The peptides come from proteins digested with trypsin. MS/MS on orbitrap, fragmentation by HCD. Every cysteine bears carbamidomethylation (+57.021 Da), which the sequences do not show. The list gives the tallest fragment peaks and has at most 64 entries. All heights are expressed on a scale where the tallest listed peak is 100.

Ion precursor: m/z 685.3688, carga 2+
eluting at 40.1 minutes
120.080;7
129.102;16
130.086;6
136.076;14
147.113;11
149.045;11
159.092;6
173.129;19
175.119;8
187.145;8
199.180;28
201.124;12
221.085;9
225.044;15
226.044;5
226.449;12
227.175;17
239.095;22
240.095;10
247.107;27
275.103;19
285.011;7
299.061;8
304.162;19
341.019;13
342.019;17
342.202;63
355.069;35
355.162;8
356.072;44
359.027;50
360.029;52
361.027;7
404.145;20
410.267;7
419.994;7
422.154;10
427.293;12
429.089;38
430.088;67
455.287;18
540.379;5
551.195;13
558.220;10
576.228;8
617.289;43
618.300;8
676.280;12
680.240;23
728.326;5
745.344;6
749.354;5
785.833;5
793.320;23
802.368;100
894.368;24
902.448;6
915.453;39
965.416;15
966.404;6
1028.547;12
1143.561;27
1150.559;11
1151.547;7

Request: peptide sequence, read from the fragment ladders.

The precursor ion at m/z 685.3688 carries charge 2+, so its neutral mass is 1368.723 Da.

Take water plus a proton (19.018) as the start and read the y series from the C-terminus:
y1 175.119: +156.101 = R
y2 304.162: +129.043 = E
y? 617.289: +313.127 = an open gap
y? 745.344: +128.055 = Q
y? 802.368: +57.024 = G
y? 915.453: +113.085 = L/I
y? 1143.561: +228.108 = perhaps D + L/I, or E + V, or M + P (order unknown)
Gap between the last y ion and the whole peptide (MH+): 226.17 = possibly L/I + L/I

Beginning at a proton (1.007), read the b ions from the N-terminus:
b2 227.175: +226.168 = possibly L/I + L/I
b3 342.202: +115.027 = D
b4 455.287: +113.085 = L/I

Result: [gap 226.168]DLLGQ[gap 313.127]ER, incomplete where a mass is shown. Mass does not tell L from I, so L stands for either.

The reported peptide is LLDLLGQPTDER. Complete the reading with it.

LL weighs 226.168, for the gap of 226.168.
PTD weighs 313.127, for the gap of 313.127.
The peptide's calculated mass is 1368.725 Da.

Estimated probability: 99%
Fragment matches: 175.12 y1, 199.18 a2, 227.18 b2, 304.16 y2, 342.20 b3, 427.29 a4, 455.29 b4, 617.29 y5, 728.33 y6-NH3, 745.34 y6, 802.37 y7, 915.45 y8, 1143.56 y10